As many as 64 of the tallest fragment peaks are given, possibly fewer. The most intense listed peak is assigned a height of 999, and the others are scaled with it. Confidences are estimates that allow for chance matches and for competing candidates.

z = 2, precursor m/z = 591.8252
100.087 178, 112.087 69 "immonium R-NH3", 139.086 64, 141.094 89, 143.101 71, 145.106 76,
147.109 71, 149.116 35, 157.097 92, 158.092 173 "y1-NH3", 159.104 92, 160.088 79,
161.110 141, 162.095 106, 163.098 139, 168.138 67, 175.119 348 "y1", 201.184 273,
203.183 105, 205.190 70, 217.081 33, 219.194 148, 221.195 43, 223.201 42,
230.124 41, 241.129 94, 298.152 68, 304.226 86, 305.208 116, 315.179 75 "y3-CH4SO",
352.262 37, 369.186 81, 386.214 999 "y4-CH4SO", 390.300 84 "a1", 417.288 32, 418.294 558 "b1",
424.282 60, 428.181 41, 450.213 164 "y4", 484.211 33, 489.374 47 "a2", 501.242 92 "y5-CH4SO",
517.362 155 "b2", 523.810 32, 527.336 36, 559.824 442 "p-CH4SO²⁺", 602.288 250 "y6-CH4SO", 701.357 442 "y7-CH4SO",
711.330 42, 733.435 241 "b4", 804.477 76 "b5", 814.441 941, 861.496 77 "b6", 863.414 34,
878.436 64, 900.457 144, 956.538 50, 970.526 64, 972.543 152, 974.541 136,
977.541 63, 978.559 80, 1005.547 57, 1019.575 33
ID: [iTRAQ8plex]-LVTDAGM[Oxidation]R
How sure: confident
Molecular formula: C42[13C]7H87N14[15N]O16S
Monoisotopic mass: 1181.6381 Da
Matched intensity: 48%
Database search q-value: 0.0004
Protein: Pyruvate kinase barrel domain-containing protein (PTTT1_LOCUS31945, A0A8J9T940)
Protein positions: 77-84
Species: Phaeodactylum tricornutum
Order not shown by the fragments: T3-D4

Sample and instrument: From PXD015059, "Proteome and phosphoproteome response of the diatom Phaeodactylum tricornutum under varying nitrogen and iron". The sample was obtained from Phaeodactylum tricornutum. Sample conditions: material: cells. Digestion: trypsin. Acquisition was done on LTQ Orbitrap Velos.